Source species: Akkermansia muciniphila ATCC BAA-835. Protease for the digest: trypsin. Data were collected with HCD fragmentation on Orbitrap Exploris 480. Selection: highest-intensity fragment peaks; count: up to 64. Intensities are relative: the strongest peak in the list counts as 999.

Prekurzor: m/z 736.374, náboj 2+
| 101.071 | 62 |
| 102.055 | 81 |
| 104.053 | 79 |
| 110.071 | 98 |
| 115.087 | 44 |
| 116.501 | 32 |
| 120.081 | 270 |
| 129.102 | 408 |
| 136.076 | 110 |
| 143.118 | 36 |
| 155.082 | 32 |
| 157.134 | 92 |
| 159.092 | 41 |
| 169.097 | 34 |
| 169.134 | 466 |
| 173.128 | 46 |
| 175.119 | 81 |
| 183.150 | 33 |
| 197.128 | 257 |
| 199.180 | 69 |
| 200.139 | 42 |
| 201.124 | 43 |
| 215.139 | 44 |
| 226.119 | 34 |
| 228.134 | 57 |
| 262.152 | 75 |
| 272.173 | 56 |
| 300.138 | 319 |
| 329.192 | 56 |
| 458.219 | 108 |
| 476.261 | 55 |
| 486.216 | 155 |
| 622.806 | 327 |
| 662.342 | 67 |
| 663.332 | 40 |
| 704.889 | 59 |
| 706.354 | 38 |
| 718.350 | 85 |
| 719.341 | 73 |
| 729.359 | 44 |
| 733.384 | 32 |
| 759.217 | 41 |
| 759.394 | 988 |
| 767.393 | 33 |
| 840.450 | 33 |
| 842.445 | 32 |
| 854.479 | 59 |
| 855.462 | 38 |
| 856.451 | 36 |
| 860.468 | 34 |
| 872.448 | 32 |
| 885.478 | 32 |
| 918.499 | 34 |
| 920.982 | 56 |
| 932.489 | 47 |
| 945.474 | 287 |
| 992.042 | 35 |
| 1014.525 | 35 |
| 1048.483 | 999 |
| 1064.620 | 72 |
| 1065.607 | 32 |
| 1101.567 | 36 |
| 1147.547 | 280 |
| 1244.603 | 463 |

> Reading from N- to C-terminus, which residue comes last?
R = arginine.

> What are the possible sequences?
GGIPVCWPWFGPR
Posterior probability: 90%
Next best: none close

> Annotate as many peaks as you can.
1048.483 = y8 | 759.394 = y6 | 169.134 = int. PV-28 | 1244.603 = y10 | 622.806 = y10^2+ | 300.138 = int. PVC | 945.474 = y7 | 1147.547 = y9 | 120.081 = imm F | 197.128 = int. PV | 486.216 = int. PVCW | 175.119 = y1 | 662.342 = y5 | 228.134 = b3 | 329.192 = y3 | 272.173 = y2 | 476.261 = y4 | 200.139 = a3 | 159.092 = imm W | 155.082 = int. GP

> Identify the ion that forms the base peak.
That peak, m/z 1048.483, is y8: the last 8 residues (CWPWFGPR), charge 1+.

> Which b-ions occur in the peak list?
b3.